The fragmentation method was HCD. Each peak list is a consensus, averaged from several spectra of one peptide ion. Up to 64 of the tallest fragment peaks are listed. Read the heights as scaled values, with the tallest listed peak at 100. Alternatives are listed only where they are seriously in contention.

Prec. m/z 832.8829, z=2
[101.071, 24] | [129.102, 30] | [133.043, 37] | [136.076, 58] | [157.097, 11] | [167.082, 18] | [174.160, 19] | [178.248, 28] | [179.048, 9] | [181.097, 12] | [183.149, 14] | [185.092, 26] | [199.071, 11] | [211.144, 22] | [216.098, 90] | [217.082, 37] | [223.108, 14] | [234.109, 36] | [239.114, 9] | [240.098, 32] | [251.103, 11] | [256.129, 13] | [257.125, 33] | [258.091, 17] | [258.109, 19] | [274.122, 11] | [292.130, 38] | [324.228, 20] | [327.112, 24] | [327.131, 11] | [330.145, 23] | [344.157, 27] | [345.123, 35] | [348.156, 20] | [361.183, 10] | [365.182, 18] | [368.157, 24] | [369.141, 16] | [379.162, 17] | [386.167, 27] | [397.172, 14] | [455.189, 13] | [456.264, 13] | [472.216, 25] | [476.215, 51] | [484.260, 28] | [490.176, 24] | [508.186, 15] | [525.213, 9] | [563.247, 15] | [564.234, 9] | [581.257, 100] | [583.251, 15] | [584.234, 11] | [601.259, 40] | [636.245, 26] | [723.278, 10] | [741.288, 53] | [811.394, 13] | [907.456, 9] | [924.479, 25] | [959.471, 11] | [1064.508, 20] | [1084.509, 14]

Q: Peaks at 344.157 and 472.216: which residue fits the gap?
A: Gap: 128.059 | Match: glutamine (Q) | Residue mass: 128.059

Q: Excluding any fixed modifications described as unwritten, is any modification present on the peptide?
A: Yes, namely carbamidomethylation on C9.

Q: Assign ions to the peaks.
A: 234.109 y2, 397.172 y3, 581.257 y5, 741.288 y6, 1064.508 y9, 216.098 b2, 344.157 b3, 472.216 b4, 601.259 b5, 811.394 b7, 924.479 b8, 1084.509 b9, 217.082 y2-NH3, 379.162 y3-H2O, 563.247 y5-H2O, 564.234 y5-NH3, 723.278 y6-H2O, 199.071 b2-NH3, 327.131 b3-NH3, 455.189 b4-NH3, 583.251 b5-H2O, 584.234 b5-NH3, 907.456 b8-NH3, 157.097 PS-CO internal, 167.082 PS-H2O internal, 183.149 PL-CO internal, 185.092 PS internal, 211.144 PL internal, 223.108 SY-CO internal, 240.098 QE-H2O internal, 251.103 SY internal, 257.125 QQ internal, 258.091 C(cam)P internal, 258.109 QE internal, 274.122 LC(cam) internal, 292.130 YQ internal, 324.228 PLL internal, 327.112 C(cam)PS-H2O internal, 330.145 PSY-H2O internal, 345.123 C(cam)PS internal, 348.156 PSY internal, 368.157 QQE-H2O internal, 386.167 QQE internal, 476.215 PSYQ internal, 484.260 PLLC(cam) internal, 508.186 C(cam)PSY internal, 101.071 imm. Q, 133.043 imm. C(cam), 136.076 imm. Y

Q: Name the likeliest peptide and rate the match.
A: SQQQEPLLC(cam)PSYQS
Confidence: secure
Close rivals: -

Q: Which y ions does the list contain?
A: y2, y3, y5, y6 and y9.